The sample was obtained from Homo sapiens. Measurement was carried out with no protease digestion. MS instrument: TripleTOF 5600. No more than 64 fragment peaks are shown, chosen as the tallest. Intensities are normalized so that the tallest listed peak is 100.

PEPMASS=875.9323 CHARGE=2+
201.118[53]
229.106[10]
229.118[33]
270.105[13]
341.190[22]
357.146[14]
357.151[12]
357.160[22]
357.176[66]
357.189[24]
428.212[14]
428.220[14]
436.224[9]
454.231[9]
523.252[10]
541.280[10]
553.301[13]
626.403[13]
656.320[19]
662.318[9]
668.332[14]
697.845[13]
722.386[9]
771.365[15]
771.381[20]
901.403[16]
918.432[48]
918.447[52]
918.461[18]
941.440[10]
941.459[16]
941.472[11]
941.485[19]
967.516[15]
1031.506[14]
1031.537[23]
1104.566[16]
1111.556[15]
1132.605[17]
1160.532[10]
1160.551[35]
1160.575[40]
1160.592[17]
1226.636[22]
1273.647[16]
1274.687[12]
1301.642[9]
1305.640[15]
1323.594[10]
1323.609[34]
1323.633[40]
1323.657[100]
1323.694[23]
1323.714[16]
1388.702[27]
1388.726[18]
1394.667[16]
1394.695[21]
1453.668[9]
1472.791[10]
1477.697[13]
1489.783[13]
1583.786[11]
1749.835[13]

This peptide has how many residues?
The peptide is 16 residues long.

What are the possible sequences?
DIQAPDGLAVDWIHSN
Confidence: 0.99
Also possible: none close

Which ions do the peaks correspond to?
229.118,b2
270.105,int. PDG
357.151,y3
357.176,b3
428.212,b4
454.231,int. PDGLA
553.301,int. PDGLAV
656.320,y5
662.318,y12++
697.845,y13++
941.440,y8
1111.556,y10
1323.633,y12
1394.667,y13
1394.695,b13

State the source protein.
Low-density lipoprotein receptor (LDLR, P01130), residues 472 to 487.

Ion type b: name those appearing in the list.
b2, b3, b4 and b13.